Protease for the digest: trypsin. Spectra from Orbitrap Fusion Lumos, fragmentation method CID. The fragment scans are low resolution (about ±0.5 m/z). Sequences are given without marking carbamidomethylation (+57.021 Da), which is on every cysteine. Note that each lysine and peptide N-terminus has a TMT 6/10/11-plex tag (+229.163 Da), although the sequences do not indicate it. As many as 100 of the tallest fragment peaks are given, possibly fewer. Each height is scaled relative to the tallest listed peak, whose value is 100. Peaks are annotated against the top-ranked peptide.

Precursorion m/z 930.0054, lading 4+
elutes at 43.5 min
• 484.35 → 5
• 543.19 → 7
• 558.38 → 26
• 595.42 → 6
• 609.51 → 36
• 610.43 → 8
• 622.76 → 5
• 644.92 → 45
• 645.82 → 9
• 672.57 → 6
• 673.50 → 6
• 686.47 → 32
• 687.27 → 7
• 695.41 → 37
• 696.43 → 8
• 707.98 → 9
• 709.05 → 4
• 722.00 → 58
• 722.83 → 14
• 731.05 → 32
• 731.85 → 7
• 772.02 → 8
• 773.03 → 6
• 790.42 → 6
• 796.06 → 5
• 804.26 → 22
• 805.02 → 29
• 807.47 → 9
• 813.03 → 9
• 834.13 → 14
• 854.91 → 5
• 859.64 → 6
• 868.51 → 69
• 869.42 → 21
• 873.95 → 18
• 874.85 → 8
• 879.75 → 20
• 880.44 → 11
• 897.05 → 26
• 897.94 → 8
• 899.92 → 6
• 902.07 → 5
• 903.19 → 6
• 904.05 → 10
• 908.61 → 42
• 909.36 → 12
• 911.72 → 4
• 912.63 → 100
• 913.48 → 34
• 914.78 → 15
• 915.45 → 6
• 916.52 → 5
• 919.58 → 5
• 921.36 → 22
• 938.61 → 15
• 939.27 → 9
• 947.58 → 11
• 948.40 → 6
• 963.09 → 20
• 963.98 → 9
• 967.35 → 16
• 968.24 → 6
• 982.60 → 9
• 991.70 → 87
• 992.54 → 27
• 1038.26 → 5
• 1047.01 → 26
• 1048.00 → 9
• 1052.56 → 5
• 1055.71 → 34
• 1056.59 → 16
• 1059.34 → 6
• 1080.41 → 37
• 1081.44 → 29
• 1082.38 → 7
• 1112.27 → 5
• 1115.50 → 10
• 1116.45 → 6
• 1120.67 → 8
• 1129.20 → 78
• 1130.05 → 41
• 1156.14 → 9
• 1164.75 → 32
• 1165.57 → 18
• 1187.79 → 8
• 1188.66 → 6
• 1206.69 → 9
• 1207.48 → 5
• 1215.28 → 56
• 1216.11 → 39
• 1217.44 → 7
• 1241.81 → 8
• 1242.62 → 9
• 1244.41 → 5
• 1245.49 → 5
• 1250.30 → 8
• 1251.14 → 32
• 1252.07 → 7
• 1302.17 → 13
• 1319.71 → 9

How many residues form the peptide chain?
It has 30 residues.

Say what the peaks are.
[(1115.50, "y8"), (558.38, "y8 2+"), (707.98, "y11 2+"), (772.02, "y12 2+"), (807.47, "y13 2+"), (912.63, "y15 2+"), (963.09, "y16 2+"), (991.70, "y17 2+"), (1055.71, "y18 2+"), (1129.20, "y19 2+"), (1164.75, "y20 2+"), (1215.28, "y21 2+"), (1251.14, "y22 2+"), (543.19, "b3"), (967.35, "b6"), (1080.41, "b7"), (609.51, "b8 2+"), (644.92, "b9 2+"), (695.41, "b10 2+"), (731.05, "b11 2+"), (868.51, "b13 2+"), (897.05, "b14 2+"), (947.58, "b15 2+"), (1187.79, "b20 2+"), (1302.17, "b22 2+"), (938.61, "b15-H2O 2+"), (804.26, "b5 or b12 2+"), (968.24, "b6 M+1"), (1081.44, "b7 M+1"), (1116.45, "y8 M+1")]

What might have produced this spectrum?
DVVFNYLHATAFQGTPLAQAVEGPSENVRK, 0.99

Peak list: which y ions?
y8, y11, y12, y13, y15, y16, y17, y18, y19, y20, y21 and y22.

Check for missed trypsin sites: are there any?
1, located after R29.

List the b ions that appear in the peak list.
b3, b6, b7, b8, b9, b10, b11, b13, b14, b15, b20 and b22.